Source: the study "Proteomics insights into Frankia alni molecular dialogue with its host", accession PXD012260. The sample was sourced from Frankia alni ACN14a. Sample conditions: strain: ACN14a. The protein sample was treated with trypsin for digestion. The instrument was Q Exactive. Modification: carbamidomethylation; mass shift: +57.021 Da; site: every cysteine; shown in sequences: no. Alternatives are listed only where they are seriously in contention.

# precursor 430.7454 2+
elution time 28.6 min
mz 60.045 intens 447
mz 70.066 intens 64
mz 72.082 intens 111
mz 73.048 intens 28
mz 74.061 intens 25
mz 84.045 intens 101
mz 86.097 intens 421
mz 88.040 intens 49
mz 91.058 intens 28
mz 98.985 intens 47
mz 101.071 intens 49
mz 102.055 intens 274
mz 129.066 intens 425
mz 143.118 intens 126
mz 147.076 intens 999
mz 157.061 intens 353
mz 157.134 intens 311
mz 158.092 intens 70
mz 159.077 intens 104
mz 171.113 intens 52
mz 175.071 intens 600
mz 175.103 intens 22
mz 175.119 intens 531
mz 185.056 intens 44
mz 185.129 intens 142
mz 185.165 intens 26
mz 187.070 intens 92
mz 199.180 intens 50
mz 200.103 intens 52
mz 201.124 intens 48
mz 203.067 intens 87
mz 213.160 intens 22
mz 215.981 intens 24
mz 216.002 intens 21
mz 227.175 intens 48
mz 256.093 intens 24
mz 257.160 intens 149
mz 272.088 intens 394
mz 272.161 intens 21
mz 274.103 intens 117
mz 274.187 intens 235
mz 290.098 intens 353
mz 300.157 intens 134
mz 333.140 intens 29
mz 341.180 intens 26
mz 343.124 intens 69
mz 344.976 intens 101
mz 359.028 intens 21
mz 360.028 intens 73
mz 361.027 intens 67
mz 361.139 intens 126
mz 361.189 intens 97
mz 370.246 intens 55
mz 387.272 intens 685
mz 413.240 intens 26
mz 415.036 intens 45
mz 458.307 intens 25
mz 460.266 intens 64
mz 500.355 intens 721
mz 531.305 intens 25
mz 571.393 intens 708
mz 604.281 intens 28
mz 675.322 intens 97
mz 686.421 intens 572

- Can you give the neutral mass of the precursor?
  859.476 Da; that is (m/z − 1.00728) times 2.

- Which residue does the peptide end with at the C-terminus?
  Arginine, symbol R.

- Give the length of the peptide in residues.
  8 residues in total.

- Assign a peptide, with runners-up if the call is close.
  SSDALIVR
Reliability: 99%
Not ruled out: none found

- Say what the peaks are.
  {"175.119": "y1", "274.187": "y2", "387.272": "y3", "500.355": "y4", "571.393": "y5", "686.421": "y6", "175.071": "b2", "290.098": "b3", "361.139": "b4", "158.092": "y1-NH3", "257.160": "y2-NH3", "370.246": "y3-NH3", "157.061": "b2-H2O", "272.088": "b3-H2O", "343.124": "b4-H2O", "60.045": "a1", "147.076": "a2", "333.140": "a4", "157.134": "int(AL-CO)", "159.077": "int(DA-CO)", "185.056": "int(SD-H2O)", "185.129": "int(AL)", "185.165": "int(IV-CO)", "187.070": "int(DA)", "199.180": "int(LI-CO)", "203.067": "int(SD)", "213.160": "int(IV)", "227.175": "int(LI)", "256.093": "int(SDA-H2O)", "274.103": "int(SDA)", "300.157": "int(DAL)", "413.240": "int(DALI)", "72.082": "V immonium", "86.097": "L/I immonium", "88.040": "D immonium"}

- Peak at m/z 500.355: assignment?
  Assignment for m/z 500.355: y4, i.e. the last 4 residues (LIVR), charge 1+.